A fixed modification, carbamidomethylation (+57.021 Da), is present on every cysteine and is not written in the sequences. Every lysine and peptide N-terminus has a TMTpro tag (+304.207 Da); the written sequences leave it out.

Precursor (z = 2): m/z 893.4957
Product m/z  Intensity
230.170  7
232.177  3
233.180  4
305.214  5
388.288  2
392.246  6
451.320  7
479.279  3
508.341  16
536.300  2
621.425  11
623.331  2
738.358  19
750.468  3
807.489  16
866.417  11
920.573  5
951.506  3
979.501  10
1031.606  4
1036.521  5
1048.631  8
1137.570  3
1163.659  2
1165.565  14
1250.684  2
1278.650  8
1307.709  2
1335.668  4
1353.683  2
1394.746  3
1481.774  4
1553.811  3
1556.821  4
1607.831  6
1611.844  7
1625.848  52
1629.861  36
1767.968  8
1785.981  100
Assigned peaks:
451.32: y1 +K
508.34: y2 +G
621.43: y3 +L
750.47: y4 +E
807.49: y5 +G
920.57: y6 +L
1048.63: y7 +Q
1163.66: y8 +D
1250.68: y9 +S
1307.71: y10 +G
1394.75: y11 +S
392.25: b1 +S
479.28: b2 +S
536.30: b3 +G
623.33: b4 +S
738.36: b5 +D
866.42: b6 +Q
979.50: b7 +L
1036.52: b8 +G
1165.57: b9 +E
1278.65: b10 +L
1335.67: b11 +G
1031.61: y7-NH3
951.51: a7
1137.57: a9
1785.98: parent
305.21: intact tag
Putative peptide: SSGSDQLGELGK
Posterior probability: 99%
Alternative assignments: nothing close
Mods: only the fixed ones; Calculated monoisotopic mass: 1784.9765 Da; Error: +0.2 ppm; Cleavages seen: 11 of 11; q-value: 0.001; From protein: ATPase inhibitor, mitochondrial (ATP5IF1, A0A9F2WHK7); Species: Python bivittatus; Neutral mass: 1784.977 Da; Specificity: one end was not made by the enzyme; Residues whose order the peaks leave open: none

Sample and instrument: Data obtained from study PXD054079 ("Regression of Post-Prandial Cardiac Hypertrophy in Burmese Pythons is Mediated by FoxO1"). This one is from Python bivittatus. Conditions of this sample: material: heart ventricle tissue; mixed: pooled feeding timepoints (TMT multiplex). Protein digestion was performed with trypsin. MS instrument: Q Exactive HF-X. Multiply charged fragments may be listed at their singly charged m/z, since the data were charge-deconvoluted.